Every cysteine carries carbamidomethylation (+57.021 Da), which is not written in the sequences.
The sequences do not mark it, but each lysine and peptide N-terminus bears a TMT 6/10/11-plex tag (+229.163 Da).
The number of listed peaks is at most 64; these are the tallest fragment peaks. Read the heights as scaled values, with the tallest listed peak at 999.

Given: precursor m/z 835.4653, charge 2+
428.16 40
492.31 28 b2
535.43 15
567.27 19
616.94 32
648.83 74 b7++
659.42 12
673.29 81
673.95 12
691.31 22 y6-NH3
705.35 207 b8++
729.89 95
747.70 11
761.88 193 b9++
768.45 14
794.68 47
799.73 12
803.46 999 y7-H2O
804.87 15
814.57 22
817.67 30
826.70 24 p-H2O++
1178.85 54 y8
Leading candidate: M(ox)DKLGNYILE
How sure: 99%
Modified residues: oxidation on M1; Monoisotopic mass: 1668.9162 Da; Share of listed intensity explained: 78%; Cleavages seen: 4 of 9; From protein: Serine/threonine-protein kinase RIO2 (RIO2, P40160); Neutral mass: 1668.916 Da; Residues the ladder does not order: M1-D2, K3-Y7

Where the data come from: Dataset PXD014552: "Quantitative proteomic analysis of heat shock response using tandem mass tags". This one is from Saccharomyces cerevisiae. The sample: run type: fraction series; method: TMT 2-plex, multinotch SPS-MS3, Orbitrap Fusion; fraction: super-fraction 11. Low-resolution MS/MS; allow 0.5 m/z on fragment masses.